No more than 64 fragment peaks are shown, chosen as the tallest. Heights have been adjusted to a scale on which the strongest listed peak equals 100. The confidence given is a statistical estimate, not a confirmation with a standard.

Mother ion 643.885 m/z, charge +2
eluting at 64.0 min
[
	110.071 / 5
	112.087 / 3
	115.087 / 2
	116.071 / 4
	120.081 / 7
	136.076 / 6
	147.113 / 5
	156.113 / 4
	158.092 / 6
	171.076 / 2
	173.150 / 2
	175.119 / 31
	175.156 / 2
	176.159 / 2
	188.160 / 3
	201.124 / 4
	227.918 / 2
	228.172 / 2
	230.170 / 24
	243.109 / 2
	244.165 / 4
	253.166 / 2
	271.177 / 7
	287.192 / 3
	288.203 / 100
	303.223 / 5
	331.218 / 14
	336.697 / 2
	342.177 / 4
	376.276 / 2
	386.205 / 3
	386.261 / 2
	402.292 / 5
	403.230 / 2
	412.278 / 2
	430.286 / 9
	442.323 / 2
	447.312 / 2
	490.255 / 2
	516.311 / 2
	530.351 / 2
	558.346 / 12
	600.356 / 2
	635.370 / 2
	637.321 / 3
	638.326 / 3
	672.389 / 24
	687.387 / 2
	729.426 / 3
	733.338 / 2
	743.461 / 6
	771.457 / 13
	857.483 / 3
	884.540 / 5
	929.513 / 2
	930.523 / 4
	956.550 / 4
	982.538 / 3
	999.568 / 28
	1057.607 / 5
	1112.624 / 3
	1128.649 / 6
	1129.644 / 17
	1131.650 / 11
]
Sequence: [TMT6plex]-TVQNVLDLR - 0.99
Elemental formula: C53[13C]4H100N15[15N]O17 | Calculated monoisotopic mass: 1285.7557 Da | Explained intensity: 72% | Backbone bonds with an ion: 8 of 8 | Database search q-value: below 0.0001 | Protein match: Neuron navigator 1 (NAV1, Q8NEY1) | Residues: 261-269 | Taxon: Homo sapiens | Observed mass: 1285.755 Da | Order not shown by the fragments: none
Assignments: 112.087 (imm(R-NH3)) | 158.092 (y1-NH3) | 175.119 (y1) | 230.170 (intact tag) | 243.109 (int QN) | 271.177 (y2-NH3) | 288.203 (y2) | 303.223 (a1) | 331.218 (b1) | 342.177 (int VQN) | 386.205 (y3-NH3) | 402.292 (a2) | 403.230 (y3) | 412.278 (b2-H2O) | 430.286 (b2) | 516.311 (y4) | 530.351 (a3) | 558.346 (b3) | 635.370 (precursor-NH3++) | 672.389 (b4) | 729.426 (y6) | 743.461 (a5) | 771.457 (b5) | 857.483 (y7) | 884.540 (b6) | 956.550 (y8) | 982.538 (b7-NH3) | 999.568 (b7)

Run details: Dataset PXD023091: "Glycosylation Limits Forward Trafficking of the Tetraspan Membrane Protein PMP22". Sample origin: Homo sapiens. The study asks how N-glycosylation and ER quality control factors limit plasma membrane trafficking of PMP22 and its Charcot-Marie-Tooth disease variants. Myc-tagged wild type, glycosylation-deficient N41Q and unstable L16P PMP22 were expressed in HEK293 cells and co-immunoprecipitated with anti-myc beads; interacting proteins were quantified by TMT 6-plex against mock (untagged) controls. The digestion used trypsin. Spectra were acquired by HCD fragmentation.